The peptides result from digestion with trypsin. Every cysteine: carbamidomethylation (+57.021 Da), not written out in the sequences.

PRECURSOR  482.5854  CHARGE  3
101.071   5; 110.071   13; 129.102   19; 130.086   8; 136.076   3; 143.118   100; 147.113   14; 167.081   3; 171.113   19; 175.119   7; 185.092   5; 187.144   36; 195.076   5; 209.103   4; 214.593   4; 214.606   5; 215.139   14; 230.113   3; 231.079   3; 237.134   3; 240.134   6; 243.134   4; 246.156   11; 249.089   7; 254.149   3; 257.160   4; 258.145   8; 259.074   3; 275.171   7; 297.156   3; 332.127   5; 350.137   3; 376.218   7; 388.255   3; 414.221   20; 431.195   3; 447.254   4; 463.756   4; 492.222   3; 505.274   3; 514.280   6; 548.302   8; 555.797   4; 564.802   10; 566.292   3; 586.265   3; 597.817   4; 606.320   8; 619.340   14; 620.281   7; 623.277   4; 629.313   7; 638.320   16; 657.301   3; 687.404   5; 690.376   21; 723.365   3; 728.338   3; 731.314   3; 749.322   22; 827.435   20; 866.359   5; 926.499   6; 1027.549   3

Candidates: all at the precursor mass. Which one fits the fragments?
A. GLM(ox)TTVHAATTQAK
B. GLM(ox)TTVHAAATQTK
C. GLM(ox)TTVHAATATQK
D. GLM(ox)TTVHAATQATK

C, peptide GLM(ox)TTVHAATATQK.

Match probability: 0.99
Identified fragments: {"101.071": "imm. Q", "110.071": "imm. H", "129.102": "y1-H2O", "130.086": "y1-NH3", "143.118": "a2", "147.113": "y1", "171.113": "b2", "209.103": "int(HA)", "230.113": "int(TQ)", "231.079": "int(M(ox)T-H2O)", "237.134": "int(VH)", "249.089": "int(M(ox)T)", "254.149": "b3-CH4SO", "257.160": "y2-H2O", "258.145": "y2-NH3", "275.171": "y2", "332.127": "int(M(ox)TT-H2O)", "350.137": "int(M(ox)TT)", "376.218": "y3", "414.221": "y8++", "447.254": "y4", "463.756": "y9++", "505.274": "y10-H2O++", "514.280": "y10++", "548.302": "y5", "555.797": "y11-H2O++", "564.802": "y11++", "606.320": "y12-CH4SO++", "619.340": "y6", "629.313": "y12-H2O++", "638.320": "y12++", "690.376": "y7", "827.435": "y8", "926.499": "y9", "1027.549": "y10"}